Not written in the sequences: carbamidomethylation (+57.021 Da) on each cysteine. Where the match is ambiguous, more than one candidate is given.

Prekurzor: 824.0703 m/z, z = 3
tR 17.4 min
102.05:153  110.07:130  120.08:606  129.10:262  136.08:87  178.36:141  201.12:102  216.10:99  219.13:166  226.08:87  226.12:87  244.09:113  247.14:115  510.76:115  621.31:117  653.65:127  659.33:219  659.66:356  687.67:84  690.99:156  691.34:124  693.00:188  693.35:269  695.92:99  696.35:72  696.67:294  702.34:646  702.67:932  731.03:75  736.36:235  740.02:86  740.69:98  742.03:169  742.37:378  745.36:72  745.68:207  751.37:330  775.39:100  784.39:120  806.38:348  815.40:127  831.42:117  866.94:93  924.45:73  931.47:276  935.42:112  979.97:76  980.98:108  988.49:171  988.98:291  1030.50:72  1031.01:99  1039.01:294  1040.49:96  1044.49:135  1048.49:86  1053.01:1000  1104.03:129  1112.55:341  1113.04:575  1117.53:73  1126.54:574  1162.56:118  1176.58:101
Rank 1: RNKYEDEINKRTNAENEFVT (confident, 99%)
Modified residues: none | Molecular formula: C104H164N32O38 | Calculated mass: 2469.1884 Da | Precursor error: +0.3 ppm | Bonds covered: 11 of 19 | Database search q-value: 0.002 | From protein: Keratin, type II cytoskeletal 1 (KRT1, P04264) | Location: 267-286 | Species: Homo sapiens | Precursor neutral mass: 2469.189 Da
Ions assigned:
102.05 → y1-H2O
120.08 → imm(F)
136.08 → imm(Y)
201.12 → y2-H2O
219.13 → y2
691.34 → b5
806.38 → b6
831.42 → b13²⁺
866.94 → b14²⁺
931.47 → b15²⁺
935.42 → b7
979.97 → b16-NH3²⁺
988.49 → b16²⁺
988.98 → b16²⁺+i
1030.50 → b8-H2O
1044.49 → b17-NH3²⁺
1048.49 → b8
1053.01 → b17²⁺
1117.53 → b18-H2O²⁺
1126.54 → b18²⁺
1162.56 → b9

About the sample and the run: Material from Homo sapiens was analysed. Sample conditions: material: sperm; extract: acid-extracted protamines, gel bands of protamine 1 and 2. enzyme=chymotrypsin. For these measurements the instrument was Orbitrap Fusion Lumos.